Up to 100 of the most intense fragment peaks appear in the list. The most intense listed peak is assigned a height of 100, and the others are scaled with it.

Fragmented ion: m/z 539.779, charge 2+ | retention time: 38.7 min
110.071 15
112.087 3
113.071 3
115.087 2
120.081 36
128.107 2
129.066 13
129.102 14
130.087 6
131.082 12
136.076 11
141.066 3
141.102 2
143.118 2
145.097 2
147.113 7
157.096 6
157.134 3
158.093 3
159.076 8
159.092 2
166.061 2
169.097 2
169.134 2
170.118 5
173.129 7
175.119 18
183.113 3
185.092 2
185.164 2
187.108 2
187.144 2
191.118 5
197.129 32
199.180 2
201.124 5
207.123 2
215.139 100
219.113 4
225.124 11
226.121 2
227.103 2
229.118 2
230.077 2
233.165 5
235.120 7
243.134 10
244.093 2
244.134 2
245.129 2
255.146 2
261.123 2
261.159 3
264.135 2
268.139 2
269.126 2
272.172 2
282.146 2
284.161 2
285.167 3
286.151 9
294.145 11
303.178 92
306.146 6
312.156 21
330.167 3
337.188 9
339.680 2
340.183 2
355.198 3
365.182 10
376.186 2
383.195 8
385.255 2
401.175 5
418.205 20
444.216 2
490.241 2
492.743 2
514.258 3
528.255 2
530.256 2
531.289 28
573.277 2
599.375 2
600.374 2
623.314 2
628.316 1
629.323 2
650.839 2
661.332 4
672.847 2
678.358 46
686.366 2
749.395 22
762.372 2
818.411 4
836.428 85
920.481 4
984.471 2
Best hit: EISAFLDQR
P(correct): 99%
Modified residues: none | Molecular formula: C47H75N13O16 | Theoretical neutral mass: 1077.5455 Da | Matched intensity: 71% | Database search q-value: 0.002 | Source protein: Elongation factor Ts, mitochondrial (EFTS, A0A9R1KYH3) | Residues: 361-369 | Stretches of unproven order: E1-I2
Assigned peaks:
| m/z | ion |
|---|---|
| 175.119 | y1 |
| 303.178 | y2 |
| 418.205 | y3 |
| 531.289 | y4 |
| 678.358 | y5 |
| 339.680 | y5 2+ |
| 749.395 | y6 |
| 836.428 | y7 |
| 243.134 | b2 |
| 330.167 | b3 |
| 158.093 | y1-NH3 |
| 285.167 | y2-H2O |
| 286.151 | y2-NH3 |
| 401.175 | y3-NH3 |
| 514.258 | y4-NH3 |
| 661.332 | y5-NH3 |
| 818.411 | y7-H2O |
| 225.124 | b2-H2O |
| 312.156 | b3-H2O |
| 383.195 | b4-H2O |
| 215.139 | a2 |
| 131.082 | internal SA-CO |
| 141.066 | internal SA-H2O |
| 159.076 | internal SA |
| 173.129 | internal IS-CO |
| 183.113 | internal IS-H2O |
| 191.118 | internal AF-CO |
| 201.124 | internal IS |
| 219.113 | internal AF |
| 229.118 | internal LD |
| 233.165 | internal FL-CO |
| 244.093 | internal DQ |
| 261.159 | internal FL |
| 306.146 | internal SAF |
| 376.186 | internal FLD |
| 112.087 | imm(R-NH3) |
| 120.081 | imm(F) |

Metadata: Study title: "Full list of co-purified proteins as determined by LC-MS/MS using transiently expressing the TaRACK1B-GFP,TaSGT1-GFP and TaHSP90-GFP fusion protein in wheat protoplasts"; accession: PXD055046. The sample comes from Triticum aestivum. Sample conditions: material: protoplasts; genotype: transient expression of TaSGT1-GFP; treatment: bait TaSGT1-GFP; time: 16 h after transfection; extract: immunoprecipitation eluate. The protease used was trypsin. Frag. method: HCD.